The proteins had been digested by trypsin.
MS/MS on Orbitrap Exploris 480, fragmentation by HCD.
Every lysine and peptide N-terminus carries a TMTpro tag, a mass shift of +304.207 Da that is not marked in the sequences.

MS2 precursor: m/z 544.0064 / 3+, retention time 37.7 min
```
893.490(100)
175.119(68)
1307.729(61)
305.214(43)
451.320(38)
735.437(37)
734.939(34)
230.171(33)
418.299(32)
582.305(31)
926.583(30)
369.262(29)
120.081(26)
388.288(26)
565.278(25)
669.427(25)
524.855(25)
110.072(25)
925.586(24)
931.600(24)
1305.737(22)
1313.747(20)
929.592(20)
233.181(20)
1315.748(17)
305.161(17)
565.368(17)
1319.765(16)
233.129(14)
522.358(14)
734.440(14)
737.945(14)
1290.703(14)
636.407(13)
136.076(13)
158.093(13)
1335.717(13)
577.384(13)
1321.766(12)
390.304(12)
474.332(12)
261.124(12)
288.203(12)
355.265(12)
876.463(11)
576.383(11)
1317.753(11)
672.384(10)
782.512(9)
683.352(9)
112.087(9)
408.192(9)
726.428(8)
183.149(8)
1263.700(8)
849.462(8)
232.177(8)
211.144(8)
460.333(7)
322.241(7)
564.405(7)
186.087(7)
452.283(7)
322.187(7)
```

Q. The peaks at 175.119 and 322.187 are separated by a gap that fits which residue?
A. Subtraction gives 147.068, which matches the residue mass of phenylalanine (F) (147.068).

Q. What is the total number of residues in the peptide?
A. 8 residues.

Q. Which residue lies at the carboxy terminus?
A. R, that is, arginine.

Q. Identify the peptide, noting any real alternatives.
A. KPLTPYFR
P(correct): 0.98
Next best: none in contention

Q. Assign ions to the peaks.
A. 112.09: immonium R-NH3; 120.08: immonium F; 136.08: immonium Y; 158.09: y1-NH3; 175.12: y1; 305.16: y2-NH3; 305.21: whole tag; 322.19: y2; 369.26: b1^2+; 408.19: int(PYF); 474.33: b3^2+; 524.86: b4^2+; 565.28: y4-NH3; 582.31: y4; 683.35: y5; 876.46: y7-NH3; 893.49: y7

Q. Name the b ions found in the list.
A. b1, b3 and b4.

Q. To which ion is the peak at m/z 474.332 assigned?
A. m/z 474.332 = b3^2+; the first 3 residues (KPL), charge 2+.